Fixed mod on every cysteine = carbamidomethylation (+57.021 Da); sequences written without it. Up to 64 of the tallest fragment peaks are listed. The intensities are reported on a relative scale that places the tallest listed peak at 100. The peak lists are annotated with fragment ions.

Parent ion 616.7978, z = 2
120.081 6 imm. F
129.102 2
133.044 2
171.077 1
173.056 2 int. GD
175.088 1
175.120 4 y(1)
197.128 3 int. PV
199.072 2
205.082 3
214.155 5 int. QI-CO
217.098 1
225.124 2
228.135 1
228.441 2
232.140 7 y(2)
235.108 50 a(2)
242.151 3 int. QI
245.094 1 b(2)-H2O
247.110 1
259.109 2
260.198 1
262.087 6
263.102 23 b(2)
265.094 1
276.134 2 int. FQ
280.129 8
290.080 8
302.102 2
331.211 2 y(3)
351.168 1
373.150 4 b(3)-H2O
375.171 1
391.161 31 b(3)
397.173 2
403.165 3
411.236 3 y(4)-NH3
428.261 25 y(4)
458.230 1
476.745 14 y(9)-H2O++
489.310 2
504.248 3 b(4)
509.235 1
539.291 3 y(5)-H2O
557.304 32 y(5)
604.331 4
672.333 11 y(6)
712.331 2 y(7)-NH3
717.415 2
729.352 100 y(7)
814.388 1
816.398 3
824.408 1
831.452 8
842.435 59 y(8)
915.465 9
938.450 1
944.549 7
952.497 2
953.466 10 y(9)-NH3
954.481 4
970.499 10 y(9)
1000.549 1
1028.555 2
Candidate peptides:
#1 DFQIGDEPVGR (very strong, 99%)
Monoisotopic mass: 1231.5833 Da | Error: -1.8 ppm | Explained intensity: 80% | Bond coverage: 9 of 10 | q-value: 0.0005 | Taxon: Rattus norvegicus | Precursor neutral mass: 1231.581 Da | Residues the ladder does not order: D1-F2

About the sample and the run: organism=Rattus norvegicus. Conditions of this sample: material: decellularized polycaprolactone fiber reinforced biotube. Protease for the digest: trypsin. Acquisition details: instrument Orbitrap Fusion, fragmentation HCD.